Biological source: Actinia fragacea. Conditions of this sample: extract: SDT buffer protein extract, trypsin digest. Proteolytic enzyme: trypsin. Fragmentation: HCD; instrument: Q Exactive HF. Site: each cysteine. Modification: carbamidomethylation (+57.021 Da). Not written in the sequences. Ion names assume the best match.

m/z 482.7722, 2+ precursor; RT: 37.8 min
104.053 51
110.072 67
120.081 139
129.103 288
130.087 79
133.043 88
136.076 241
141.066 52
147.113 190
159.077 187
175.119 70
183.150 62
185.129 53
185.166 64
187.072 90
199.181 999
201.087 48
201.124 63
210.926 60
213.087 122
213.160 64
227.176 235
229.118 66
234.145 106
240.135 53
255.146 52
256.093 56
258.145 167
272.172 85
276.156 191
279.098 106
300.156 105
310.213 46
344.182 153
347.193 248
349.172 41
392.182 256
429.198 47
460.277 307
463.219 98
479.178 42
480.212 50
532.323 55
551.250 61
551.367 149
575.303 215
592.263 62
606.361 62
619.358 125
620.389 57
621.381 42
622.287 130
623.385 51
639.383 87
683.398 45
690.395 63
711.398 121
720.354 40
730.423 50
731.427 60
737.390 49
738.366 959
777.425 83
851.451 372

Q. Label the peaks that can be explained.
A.
147.113  y1
276.156  y2
347.193  y3
460.277  y4
575.303  y5
738.366  y6
851.451  y7
227.176  b2
129.103  y1-H2O
130.087  y1-NH3
258.145  y2-H2O
720.354  y6-H2O
199.181  a2
185.129  int LA
201.087  int AE
201.124  int DL-CO
229.118  int DL
279.098  int YD
300.156  int DLA
392.182  int LYD
429.198  int DLAE
463.219  int YDLA
136.076  immonium Y

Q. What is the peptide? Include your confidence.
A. ILYDLAEK
Certainty: 99%